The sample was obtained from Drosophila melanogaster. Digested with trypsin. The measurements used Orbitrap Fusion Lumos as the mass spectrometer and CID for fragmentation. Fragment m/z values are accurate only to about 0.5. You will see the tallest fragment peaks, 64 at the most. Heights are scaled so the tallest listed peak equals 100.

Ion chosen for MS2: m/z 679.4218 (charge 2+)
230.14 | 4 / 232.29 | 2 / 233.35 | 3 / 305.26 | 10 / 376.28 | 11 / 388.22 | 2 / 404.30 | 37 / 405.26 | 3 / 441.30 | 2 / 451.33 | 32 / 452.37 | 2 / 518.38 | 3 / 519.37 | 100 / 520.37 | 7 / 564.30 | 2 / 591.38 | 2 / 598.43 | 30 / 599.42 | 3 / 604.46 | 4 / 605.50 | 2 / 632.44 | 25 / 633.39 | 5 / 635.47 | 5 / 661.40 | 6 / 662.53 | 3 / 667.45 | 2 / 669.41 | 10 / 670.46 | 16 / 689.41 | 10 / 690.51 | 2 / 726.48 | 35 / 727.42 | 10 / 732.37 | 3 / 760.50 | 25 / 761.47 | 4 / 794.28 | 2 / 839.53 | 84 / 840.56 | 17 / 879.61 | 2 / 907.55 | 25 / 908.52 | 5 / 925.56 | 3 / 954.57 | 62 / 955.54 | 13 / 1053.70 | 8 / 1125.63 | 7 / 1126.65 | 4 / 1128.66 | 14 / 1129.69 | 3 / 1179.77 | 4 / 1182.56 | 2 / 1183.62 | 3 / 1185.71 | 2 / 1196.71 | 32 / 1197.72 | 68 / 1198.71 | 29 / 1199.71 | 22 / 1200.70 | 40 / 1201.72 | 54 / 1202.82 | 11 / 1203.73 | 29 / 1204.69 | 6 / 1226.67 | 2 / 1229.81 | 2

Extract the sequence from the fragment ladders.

For precursor m/z 679.4218 and charge 2+: neutral mass 1356.829 Da.

The y-ion series, read from the C-terminus, with a start of 19.018 (water plus a proton):
y1 451.33: +432.31 = K(+304.21)
y2 598.43: +147.10 = F
y3 669.41: +70.98 = A
y4 726.48: +57.07 = G
y5 839.53: +113.05 = L/I
y6 954.57: +115.04 = D
What remains between the final y ion and the whole peptide (MH+)? 403.27 = V with the terminal +304.21

b series, N-terminal end first, starting from the mass of a proton (1.007):
b1 404.30: +403.29 = V with the terminal +304.21
b2 519.37: +115.07 = D
b3 632.44: +113.07 = L/I
b4 689.41: +56.97 = G
b5 760.50: +71.09 = A
b6 907.55: +147.05 = F
Final b -> MH+ less water: 432.28 = K(+304.21)

The peptide matched here is (tmtpro)-VDLGAFK(tmtpro); its mass is calculated as 1356.826 Da. Caveat: nothing in these steps tells L from I.

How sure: 99%
Assigned peaks: 376.28 a1, 404.30 b1, 405.26 b1 isotope, 451.33 y1, 452.37 y1 isotope, 519.37 b2, 520.37 b2 isotope, 598.43 y2, 599.42 y2 isotope, 604.46 a3, 632.44 b3, 633.39 b3 isotope, 661.40 a4, 669.41 y3, 670.46 precursor-H2O++, 689.41 b4, 690.51 b4 isotope, 726.48 y4, 727.42 y4 isotope, 760.50 b5, 761.47 b5 isotope, 839.53 y5, 840.56 y5 isotope, 879.61 a6, 907.55 b6, 908.52 b6 isotope, 954.57 y6, 955.54 y6 isotope